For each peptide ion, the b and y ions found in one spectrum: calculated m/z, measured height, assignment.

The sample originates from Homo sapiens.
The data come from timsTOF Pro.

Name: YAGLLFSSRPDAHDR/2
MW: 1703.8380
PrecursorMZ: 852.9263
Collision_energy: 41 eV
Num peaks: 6
290.146 100 y2
292.129 71 b3
498.242 79 y4
710.322 33 y6
995.531 29 b9
1207.611 43 b11

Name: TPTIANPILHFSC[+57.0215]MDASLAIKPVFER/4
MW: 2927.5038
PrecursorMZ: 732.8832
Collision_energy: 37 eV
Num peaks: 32
226.119 32 y3++
300.155 34 b3
388.227 47 y6++
413.239 10 b4
480.287 34 y8++
484.277 9 b5
529.803 17 b10++
536.829 43 y9++
550.298 31 y4
580.345 58 y10++
598.320 42 b6
615.864 49 y11++
647.351 100 y5
673.377 21 y12++
726.869 17 b13++
738.898 29 y13++
775.446 46 y6
808.456 28 b8
818.913 65 y14++
862.429 29 y15++
888.530 57 y7
921.540 31 b9
935.963 41 y16++
959.567 7 y8
1004.493 60 y17++
1020.998 8 b19++
1058.599 7 b10
1061.035 30 y18++
1072.651 7 y9
1292.700 15 b12
1313.182 7 b24++
1345.747 27 y12

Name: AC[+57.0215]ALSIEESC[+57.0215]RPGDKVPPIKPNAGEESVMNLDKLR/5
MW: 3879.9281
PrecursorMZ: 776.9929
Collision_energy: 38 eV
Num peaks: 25
232.075 58 b2
303.112 82 b3
416.196 24 b4
416.298 11 y3
445.250 46 y7++
494.784 68 y8++
503.228 33 b5
531.325 61 y4
538.300 10 y9++
644.409 57 y5
667.343 45 y11++
758.452 58 y6
788.393 39 y14++
836.920 56 y15++
889.492 67 y7
900.967 62 y16++
957.509 70 y17++
988.561 11 y8
1006.036 70 y18++
1054.562 100 y19++
1075.593 10 y9
1204.635 42 y10
1333.678 38 y11
1496.729 12 b28++
1672.832 11 y15

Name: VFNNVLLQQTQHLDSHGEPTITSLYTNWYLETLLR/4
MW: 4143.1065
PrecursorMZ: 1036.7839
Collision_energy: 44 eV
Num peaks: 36
288.203 54 y2
361.187 26 b3
372.734 26 y6++
401.287 24 y3
475.230 27 b4
502.335 96 y4
547.306 55 y8++
574.298 34 b5
604.327 16 y9++
631.377 100 y5
654.851 12 y10++
687.382 7 b6
736.383 7 y11++
744.461 69 y6
792.925 28 y12++
800.466 27 b7
907.525 98 y7
928.525 8 b8
966.490 24 b17++
1031.011 25 b18++
1056.584 34 b9
1093.604 40 y8
1130.061 14 b20++
1157.631 7 b10
1186.603 35 b21++
1207.647 24 y9
1237.127 18 b22++
1280.643 41 b23++
1305.148 6 y22++
1308.695 20 y10
1337.185 28 b24++
1418.717 7 b25++
1469.241 15 b26++
1471.758 7 y11
1526.262 14 b27++
1619.302 18 b28++

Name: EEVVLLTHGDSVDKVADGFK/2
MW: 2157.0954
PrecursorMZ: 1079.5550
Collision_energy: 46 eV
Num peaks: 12
351.203 36 y3
358.161 8 b3
457.229 100 b4
466.230 24 y4
537.267 22 y5
570.313 8 b5
636.335 19 y6
683.397 20 b6
764.430 26 y7
784.445 41 b7
921.504 19 b8
1093.552 19 b10

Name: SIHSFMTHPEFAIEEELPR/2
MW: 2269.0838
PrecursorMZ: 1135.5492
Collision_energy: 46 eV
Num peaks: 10
425.214 100 b4
514.298 65 y4
572.283 32 b5
804.371 28 b7
885.468 36 y7
941.430 31 b8
956.505 54 y8
1232.616 14 y10
1329.668 28 y11
1567.775 32 y13

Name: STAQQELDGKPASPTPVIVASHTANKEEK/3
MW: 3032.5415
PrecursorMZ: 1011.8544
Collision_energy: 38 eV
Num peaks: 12
405.198 39 y3
478.743 91 y8++
557.778 80 y10++
645.284 48 b6
758.368 78 b7
873.395 100 b8
930.416 54 b9
988.526 19 y19++
996.026 20 b20++
1039.542 20 b21++
1213.617 50 y11
1379.704 37 b27++

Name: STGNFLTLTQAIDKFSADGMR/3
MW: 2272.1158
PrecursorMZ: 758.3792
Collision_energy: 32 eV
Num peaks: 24
360.151 65 b4
363.181 51 y3
478.208 7 y4
507.220 9 b5
549.245 23 y5
570.279 24 y10++
605.798 39 y11++
620.304 23 b6
636.277 29 y6
669.827 36 y12++
720.351 36 y13++
721.352 15 b7
776.893 18 y14++
783.345 37 y7
827.417 43 y15++
862.946 8 b16++
883.959 100 y16++
911.440 7 y8
957.493 44 y17++
1014.515 13 y18++
1026.467 7 y9
1043.025 59 y19++
1093.549 22 y20++
1134.579 20 b11

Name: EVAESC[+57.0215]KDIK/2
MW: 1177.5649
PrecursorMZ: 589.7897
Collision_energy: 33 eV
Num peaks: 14
229.118 50 b2
260.197 29 y2
300.155 57 b3
375.224 26 y3
429.198 29 b4
503.319 37 y4
663.349 68 y5
750.381 100 y6
804.356 55 b7
879.424 58 y7
919.383 43 b8
950.461 83 y8
1032.467 30 b9
1049.530 10 y9

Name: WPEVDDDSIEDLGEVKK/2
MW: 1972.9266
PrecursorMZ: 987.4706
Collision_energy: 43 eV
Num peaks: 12
374.276 45 y3
413.182 39 b3
512.250 66 b4
560.340 45 y5
627.277 36 b5
673.424 91 y6
857.331 36 b7
917.494 80 y8
944.363 73 b8
1117.610 100 y10
1600.665 20 b14
1690.802 89 y15